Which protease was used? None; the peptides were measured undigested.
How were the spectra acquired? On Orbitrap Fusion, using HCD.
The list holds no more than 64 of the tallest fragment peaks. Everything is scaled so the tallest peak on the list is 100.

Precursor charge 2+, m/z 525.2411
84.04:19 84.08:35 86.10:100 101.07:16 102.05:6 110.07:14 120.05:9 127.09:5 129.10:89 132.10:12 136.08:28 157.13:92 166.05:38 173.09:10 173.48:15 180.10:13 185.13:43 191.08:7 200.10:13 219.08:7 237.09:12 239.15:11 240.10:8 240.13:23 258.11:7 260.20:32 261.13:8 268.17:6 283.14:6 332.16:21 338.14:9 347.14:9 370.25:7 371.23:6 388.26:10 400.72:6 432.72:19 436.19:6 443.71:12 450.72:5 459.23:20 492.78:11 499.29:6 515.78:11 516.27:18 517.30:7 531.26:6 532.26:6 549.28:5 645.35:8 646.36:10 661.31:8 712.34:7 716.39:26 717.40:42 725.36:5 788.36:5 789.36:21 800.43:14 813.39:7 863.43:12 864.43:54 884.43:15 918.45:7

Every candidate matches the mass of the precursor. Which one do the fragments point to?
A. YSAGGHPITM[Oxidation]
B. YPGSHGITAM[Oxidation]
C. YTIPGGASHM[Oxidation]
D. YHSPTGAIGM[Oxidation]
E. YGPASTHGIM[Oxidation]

B - YPGSHGITAM[Oxidation]. Count the b and y ions that match: 3 for A, 9 for B, 3 for C, 3 for D and 4 for E.

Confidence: firm, 99%
Peak assignments: imm L/I = 86.10, y1 = 166.05, imm Y = 136.08, y8 = 789.36, b9 = 884.43, imm H = 110.07, y9++ = 443.71, y2 = 237.09, y2-CH4SO = 173.09, y3 = 338.14, b2 = 261.13, b7 = 712.34, y2-H2O = 219.08, b8 = 813.39, y1-CH4SO = 102.05, int PGSHG = 436.19, int PGSHGI = 549.28, y8-CH4SO = 725.36
Looks chimeric with: ALM[Oxidation]AQEQKL, charge 2, m/z 524.28; its peaks: y1 = 132.10, b2 = 185.13, y2 = 260.20, b3 = 332.16, y3 = 388.26, y4 = 517.30, b5 = 531.26, y5 = 645.35, y6 = 716.39, b7 = 788.36, y7 = 863.43